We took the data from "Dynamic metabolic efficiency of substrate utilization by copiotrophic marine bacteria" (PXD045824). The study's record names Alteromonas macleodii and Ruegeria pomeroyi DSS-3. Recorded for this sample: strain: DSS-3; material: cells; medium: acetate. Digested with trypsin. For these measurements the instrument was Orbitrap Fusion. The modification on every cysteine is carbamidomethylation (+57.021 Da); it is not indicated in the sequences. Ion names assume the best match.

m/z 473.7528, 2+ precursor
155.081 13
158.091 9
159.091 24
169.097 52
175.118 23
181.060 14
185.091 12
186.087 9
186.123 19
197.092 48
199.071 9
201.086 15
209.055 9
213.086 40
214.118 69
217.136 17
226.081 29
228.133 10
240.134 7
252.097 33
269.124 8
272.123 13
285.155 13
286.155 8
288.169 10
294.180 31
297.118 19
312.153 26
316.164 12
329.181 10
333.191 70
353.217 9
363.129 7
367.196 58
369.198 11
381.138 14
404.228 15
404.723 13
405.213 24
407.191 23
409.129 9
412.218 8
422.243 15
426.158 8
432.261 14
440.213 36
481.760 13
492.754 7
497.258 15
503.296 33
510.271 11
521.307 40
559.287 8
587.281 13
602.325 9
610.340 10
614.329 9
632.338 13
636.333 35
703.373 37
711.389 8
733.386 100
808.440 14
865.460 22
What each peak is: 186.123 (a2); 197.092 (b2-NH3); 214.118 (b2); 294.180 (y2); 312.153 (internal-PDV); 367.196 (y6²⁺); 404.228 (y3-H2O); 405.213 (y3-NH3); 440.213 (internal-PDVQ); 521.307 (y4); 587.281 (internal-PDVQF); 636.333 (y5); 733.386 (y6)
Best match: VNPDVQFK
Probability correct: 99%
Alternatives: none in contention
Modified residues: none; Elemental formula: C43H67N11O13; Calculated monoisotopic mass: 945.4920 Da; Error: -1.0 ppm; Cleavages seen: 4 of 7; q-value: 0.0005; Protein: Bmp family protein (SPO0648, Q5LVQ2); Location: 176-183; Precursor neutral mass: 945.491 Da
Likely interfering peptide: ENAEAVWK, 2+, precursor 473.73. Ions: 333.191 (y2); 432.261 (y3); 503.296 (y4); 632.338 (y5); 703.373 (y6)